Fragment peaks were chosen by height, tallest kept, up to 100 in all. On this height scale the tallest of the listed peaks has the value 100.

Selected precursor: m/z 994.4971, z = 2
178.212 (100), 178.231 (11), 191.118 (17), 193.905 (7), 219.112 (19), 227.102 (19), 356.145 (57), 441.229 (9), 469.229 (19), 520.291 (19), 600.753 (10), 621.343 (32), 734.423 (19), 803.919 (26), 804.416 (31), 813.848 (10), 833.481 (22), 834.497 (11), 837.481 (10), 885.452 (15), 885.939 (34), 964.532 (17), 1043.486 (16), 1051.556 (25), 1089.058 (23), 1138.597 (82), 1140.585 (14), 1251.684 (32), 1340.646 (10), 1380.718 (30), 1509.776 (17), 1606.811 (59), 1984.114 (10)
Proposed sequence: AFYPEEISSMVLTK(gg)MK
Match probability: 0.95
Chemical formula: C89H142N20O27S2
Calculated monoisotopic mass: 1986.9795 Da
Precursor mass error: +0.1 ppm
Explained intensity: 67%
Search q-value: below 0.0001
Source protein: Heat shock 70 kDa protein 1A (HSPA1A, P0DMV8)
Protein's organism: Homo sapiens
Measured neutral mass: 1986.980 Da
Peak annotations: [(191.118, "a2"), (219.112, "b2"), (227.102, "int. PE"), (356.145, "int. PEE"), (469.229, "int. PEEI"), (520.291, "y3"), (621.343, "y4"), (734.423, "y5"), (803.919, "y13²⁺"), (804.416, "y13²⁺+i"), (833.481, "y6"), (885.452, "y14²⁺"), (964.532, "y7"), (1051.556, "y8"), (1138.597, "y9"), (1251.684, "y10"), (1380.718, "y11"), (1509.776, "y12"), (1606.811, "y13")]

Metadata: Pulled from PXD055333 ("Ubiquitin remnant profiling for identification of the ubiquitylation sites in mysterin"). Sample origin: Homo sapiens. Experimental condition: strain: HEK293T; material: cells; genotype: mysterin ATPase mutant (K2426A/K2775A) overexpression; extract: K-ε-GG ubiquitin remnant peptide enrichment. Protein digestion was performed with trypsin. Fragmentation: HCD; instrument: Orbitrap Fusion Lumos.